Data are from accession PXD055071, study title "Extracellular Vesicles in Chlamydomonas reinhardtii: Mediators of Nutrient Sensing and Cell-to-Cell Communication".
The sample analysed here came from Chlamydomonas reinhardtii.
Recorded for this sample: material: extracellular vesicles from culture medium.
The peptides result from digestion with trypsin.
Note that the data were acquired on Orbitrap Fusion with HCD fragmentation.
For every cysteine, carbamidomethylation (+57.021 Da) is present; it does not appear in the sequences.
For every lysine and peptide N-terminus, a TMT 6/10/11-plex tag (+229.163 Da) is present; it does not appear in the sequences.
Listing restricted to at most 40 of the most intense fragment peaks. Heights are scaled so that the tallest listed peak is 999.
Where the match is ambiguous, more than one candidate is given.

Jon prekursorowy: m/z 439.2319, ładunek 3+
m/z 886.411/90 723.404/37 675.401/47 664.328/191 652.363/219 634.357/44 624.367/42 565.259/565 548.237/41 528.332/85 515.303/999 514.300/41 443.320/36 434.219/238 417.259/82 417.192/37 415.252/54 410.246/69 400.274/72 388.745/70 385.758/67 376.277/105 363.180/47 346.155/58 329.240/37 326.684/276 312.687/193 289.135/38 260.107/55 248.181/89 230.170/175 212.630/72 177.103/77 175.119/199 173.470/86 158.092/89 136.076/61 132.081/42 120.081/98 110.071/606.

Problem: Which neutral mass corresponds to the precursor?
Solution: Multiplying (m/z − 1.00728) by 3 gives a neutral mass of 1314.674 Da.

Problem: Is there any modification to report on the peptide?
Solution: Modifications to report: none.

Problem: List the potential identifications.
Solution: VADHVMAGMR
ID confidence: 0.99

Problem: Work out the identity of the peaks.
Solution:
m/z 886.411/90 [unassigned] 723.404/37 [unassigned] 675.401/47 [unassigned] 664.328/191 [y6] 652.363/219 [b4] 634.357/44 [b4-H2O] 624.367/42 [a4] 565.259/565 [y5] 548.237/41 [y5-NH3] 528.332/85 [unassigned] 515.303/999 [b3] 514.300/41 [unassigned] 443.320/36 [unassigned] 434.219/238 [y4] 417.259/82 [unassigned] 417.192/37 [y4-NH3] 415.252/54 [unassigned] 410.246/69 [unassigned] 400.274/72 [b2] 388.745/70 [unassigned] 385.758/67 [unassigned] 376.277/105 [unassigned] 363.180/47 [y3] 346.155/58 [y3-NH3] 329.240/37 [b1] 326.684/276 [b4++] 312.687/193 [unassigned] 289.135/38 [y2-NH3] 260.107/55 [internal MAG] 248.181/89 [unassigned] 230.170/175 [intact tag] 212.630/72 [unassigned] 177.103/77 [unassigned] 175.119/199 [y1] 173.470/86 [unassigned] 158.092/89 [y1-NH3] 136.076/61 [unassigned] 132.081/42 [unassigned] 120.081/98 [unassigned] 110.071/606 [imm H].

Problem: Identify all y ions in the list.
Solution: y1, y3, y4, y5 and y6.

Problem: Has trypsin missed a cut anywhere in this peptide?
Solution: It has none.

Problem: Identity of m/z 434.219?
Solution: The ion at m/z 434.219 is y4, corresponding to the last 4 residues (AGMR), charge 1+.

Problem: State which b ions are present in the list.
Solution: b1, b2, b3 and b4.